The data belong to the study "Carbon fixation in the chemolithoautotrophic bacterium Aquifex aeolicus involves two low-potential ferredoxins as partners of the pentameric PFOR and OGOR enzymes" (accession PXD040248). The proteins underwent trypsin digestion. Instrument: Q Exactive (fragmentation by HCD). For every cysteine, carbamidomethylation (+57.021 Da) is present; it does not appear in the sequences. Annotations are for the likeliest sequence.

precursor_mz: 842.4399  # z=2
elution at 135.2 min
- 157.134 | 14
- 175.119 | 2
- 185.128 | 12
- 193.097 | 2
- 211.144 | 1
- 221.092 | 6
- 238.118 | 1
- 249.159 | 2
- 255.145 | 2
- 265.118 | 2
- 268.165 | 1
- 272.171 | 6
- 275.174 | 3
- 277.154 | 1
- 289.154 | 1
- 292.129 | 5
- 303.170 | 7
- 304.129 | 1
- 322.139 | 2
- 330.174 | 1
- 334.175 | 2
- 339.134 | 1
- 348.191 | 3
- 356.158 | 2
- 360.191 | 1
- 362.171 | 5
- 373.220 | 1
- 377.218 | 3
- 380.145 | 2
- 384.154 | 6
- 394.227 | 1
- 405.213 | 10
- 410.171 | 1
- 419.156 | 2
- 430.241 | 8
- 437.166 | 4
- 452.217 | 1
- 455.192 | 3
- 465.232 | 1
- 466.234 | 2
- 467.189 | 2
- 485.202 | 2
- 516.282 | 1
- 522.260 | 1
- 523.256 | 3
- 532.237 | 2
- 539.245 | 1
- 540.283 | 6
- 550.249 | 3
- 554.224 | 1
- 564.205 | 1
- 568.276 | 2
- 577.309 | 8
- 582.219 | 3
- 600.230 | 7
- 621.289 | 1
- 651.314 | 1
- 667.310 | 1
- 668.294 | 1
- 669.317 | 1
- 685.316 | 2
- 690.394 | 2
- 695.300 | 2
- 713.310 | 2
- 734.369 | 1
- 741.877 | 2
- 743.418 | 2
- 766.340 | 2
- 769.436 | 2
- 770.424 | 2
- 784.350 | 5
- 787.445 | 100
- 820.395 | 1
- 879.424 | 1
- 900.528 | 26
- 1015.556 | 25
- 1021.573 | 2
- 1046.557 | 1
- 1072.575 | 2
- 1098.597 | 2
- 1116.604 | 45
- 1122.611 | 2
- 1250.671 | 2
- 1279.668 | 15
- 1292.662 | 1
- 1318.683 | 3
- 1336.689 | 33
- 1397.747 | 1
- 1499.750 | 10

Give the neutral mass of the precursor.
First m/z − 1.00728, then × 2: 1682.865 Da.

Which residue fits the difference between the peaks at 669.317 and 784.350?
A residue mass of 115.027, that of aspartate (D), matches the observed gap of 115.033.

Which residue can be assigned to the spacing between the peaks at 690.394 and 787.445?
The two peaks differ by 97.051; this matches proline (P), residue mass 97.053.

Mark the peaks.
[(175.119, "y_1 +R"), (272.171, "y_2 +P"), (373.220, "y_3 +T"), (430.241, "y_4 +G"), (577.309, "y_5 +F"), (690.394, "y_6 +I"), (787.445, "y_7 +P"), (394.227, "y_7^2"), (900.528, "y_8 +I"), (1015.556, "y_9 +D"), (1116.604, "y_10 +T"), (1279.668, "y_11 +Y"), (1336.689, "y_12 +G"), (1499.750, "y_13 +Y"), (185.128, "b_2 +AL"), (348.191, "b_3 +Y"), (405.213, "b_4 +G"), (568.276, "b_5 +Y"), (669.317, "b_6 +T"), (784.350, "b_7 +D"), (255.145, "y_2-NH3"), (769.436, "y_7-H2O"), (770.424, "y_7-NH3"), (1098.597, "y_10-H2O"), (1318.683, "y_12-H2O"), (651.314, "b_6-H2O"), (766.340, "b_7-H2O"), (879.424, "b_8-H2O"), (157.134, "a_2"), (377.218, "a_4"), (540.283, "a_5"), (193.097, "internal-YG-CO"), (211.144, "internal-IP"), (221.092, "internal-YG"), (249.159, "internal-LY-CO"), (265.118, "internal-YT"), (277.154, "internal-LY"), (304.129, "internal-GYT-H2O"), (322.139, "internal-GYT"), (334.175, "internal-LYG"), (380.145, "internal-YTD"), (384.154, "internal-YGY"), (437.166, "internal-GYTD"), (485.202, "internal-YGYT"), (516.282, "internal-PIFGT")]

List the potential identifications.
#1 ALYGYTDIPIFGTPR, probability 99%
Further peaks fit a co-eluting peptide: VSVFGATGYTGIELLR, charge 2, m/z 841.96; its peaks: y_9 1021.573, y_10 1122.611, y_12 1250.671, y_13 1397.747